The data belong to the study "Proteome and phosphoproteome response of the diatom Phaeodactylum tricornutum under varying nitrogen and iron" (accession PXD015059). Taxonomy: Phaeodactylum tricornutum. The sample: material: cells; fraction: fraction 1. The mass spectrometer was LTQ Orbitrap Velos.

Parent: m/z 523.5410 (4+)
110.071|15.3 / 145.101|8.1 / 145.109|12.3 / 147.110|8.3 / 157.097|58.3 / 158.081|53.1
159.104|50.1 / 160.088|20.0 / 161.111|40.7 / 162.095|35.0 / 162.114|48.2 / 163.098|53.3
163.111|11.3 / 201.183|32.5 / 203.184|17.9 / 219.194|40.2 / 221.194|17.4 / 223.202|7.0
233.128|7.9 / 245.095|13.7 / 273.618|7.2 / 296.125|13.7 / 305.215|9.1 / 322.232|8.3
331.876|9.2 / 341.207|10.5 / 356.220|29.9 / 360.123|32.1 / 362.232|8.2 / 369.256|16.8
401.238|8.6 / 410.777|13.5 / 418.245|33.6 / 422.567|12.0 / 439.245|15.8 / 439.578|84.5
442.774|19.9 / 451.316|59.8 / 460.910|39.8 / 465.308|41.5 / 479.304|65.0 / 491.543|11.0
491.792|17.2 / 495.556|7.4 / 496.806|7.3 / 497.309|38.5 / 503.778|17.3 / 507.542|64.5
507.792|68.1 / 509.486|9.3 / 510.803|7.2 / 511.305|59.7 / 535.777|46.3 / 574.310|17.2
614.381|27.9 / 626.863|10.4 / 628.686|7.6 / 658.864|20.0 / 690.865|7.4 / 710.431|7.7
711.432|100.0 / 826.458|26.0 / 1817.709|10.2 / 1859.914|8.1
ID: (+304.21)-K(+304.21)M(+15.99)HPM(+15.99)DPYK(+304.21) 75% / (+304.21)-K(+304.21)M(+15.99)HP(+15.99)MDPYK(+304.21) 20%
The fragments leave the site open.
Precursor neutral mass: 2090.135 Da
Peak assignments, assuming the first:
110.071  H immonium
305.215  cleaved tag
341.207  b3+++
356.220  y3++
360.123  int. PM(+15.99)D
369.256  b1++
422.567  b5+++
442.774  b2++
451.316  y1
460.910  b6+++
503.778  y6-CH4SO++
507.542  precursor-CH4SO++++
507.792  precursor-CH4SO++++ isotope
511.305  b3++
535.777  y6++
614.381  y2
690.865  b6++
711.432  y3
826.458  y4